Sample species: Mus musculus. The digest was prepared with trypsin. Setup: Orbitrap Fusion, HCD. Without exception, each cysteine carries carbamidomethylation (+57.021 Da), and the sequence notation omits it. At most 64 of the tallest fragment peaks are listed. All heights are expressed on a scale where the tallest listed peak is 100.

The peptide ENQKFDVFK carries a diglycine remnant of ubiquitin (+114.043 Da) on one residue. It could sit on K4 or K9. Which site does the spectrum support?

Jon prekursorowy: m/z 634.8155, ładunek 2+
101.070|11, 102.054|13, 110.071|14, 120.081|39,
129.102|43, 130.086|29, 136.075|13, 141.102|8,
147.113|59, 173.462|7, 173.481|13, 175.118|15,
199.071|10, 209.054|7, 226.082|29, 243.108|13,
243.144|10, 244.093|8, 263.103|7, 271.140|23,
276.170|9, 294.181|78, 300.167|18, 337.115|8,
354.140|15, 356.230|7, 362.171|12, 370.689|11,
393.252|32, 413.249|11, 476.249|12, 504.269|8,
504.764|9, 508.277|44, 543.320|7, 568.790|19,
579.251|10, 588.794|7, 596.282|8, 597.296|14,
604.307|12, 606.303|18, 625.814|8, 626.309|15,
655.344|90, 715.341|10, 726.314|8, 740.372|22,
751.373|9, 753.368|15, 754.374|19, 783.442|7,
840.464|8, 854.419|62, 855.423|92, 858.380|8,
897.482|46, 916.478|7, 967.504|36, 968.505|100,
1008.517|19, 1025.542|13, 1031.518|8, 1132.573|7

ENQK(gg)FDVFK, modified at K4. Supporting ion data: y1 at 147.113, y2 at 294.181 and y5 at 655.344. Fit: K4, not K9.

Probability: 0.99
Fragment ions: 101.070 [immonium Q], 102.054 [a1], 120.081 [immonium F], 129.102 [y1-H2O], 130.086 [y1-NH3], 147.113 [y1], 226.082 [b2-H2O], 243.108 [internal NQ], 244.093 [b2], 263.103 [internal FD], 276.170 [y2-H2O], 294.181 [y2], 354.140 [b3-H2O], 362.171 [internal FDV], 393.252 [y3], 504.269 [y7-H2O²⁺], 504.764 [y7-NH3²⁺], 508.277 [y4], 596.282 [b4-H2O], 604.307 [internal K(gg)FDV], 625.814 [precursor-H2O²⁺], 626.309 [precursor-NH3²⁺], 655.344 [y5], 858.380 [b6-H2O], 897.482 [y6], 1008.517 [y7-NH3], 1025.542 [y7]